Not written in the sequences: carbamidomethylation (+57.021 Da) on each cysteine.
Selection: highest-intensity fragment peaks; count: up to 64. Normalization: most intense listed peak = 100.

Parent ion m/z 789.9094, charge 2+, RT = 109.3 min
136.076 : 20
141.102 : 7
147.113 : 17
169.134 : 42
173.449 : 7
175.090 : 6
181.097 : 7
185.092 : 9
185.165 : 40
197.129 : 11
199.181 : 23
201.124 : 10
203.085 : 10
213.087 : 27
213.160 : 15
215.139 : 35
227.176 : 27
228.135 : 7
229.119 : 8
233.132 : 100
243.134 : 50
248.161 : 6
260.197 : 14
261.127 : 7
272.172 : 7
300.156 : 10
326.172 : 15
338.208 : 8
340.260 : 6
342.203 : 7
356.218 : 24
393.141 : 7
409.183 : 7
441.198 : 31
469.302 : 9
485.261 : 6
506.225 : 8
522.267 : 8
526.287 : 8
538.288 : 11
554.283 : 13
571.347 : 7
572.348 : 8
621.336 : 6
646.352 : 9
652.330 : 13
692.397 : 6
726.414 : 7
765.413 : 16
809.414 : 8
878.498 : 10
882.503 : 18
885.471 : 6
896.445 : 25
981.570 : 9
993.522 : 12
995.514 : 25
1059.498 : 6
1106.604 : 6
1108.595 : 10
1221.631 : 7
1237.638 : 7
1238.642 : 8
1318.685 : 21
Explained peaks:
mz,ion
136.08,imm(Y)
147.11,y1
197.13,b2-64
233.13,a2
260.20,y2
261.13,b2
326.17,int IPD
342.20,int IDI
393.14,int NYD
441.20,int PDID
506.23,int LNYD
538.29,y4
554.28,int PDIDI
652.33,y5
765.41,y6
878.50,y7
993.52,y8
1106.60,y9
1221.63,y10
1318.69,y11
Rank 1: M(ox)IPDIDILNYDIK
Certainty: high, 99%
Another precursor seems to contribute: EILELVGVHDILTK [z=2] - b2 243.13, y2 248.16, b3 356.22, b4 485.26, y6 726.41, y8 882.50, y9 981.57

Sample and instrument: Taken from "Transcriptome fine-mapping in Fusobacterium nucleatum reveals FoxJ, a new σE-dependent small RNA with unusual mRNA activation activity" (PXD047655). Derived from Fusobacterium nucleatum subsp. nucleatum ATCC 23726. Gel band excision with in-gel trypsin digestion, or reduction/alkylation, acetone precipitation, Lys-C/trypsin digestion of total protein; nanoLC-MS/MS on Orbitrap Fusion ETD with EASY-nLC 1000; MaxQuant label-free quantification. Sample details: strain: ATCC 23726; material: cells; genome: NZ_CP028109.1. Digestion of the proteins employed trypsin. Instrument: Orbitrap Fusion; fragmentation: HCD.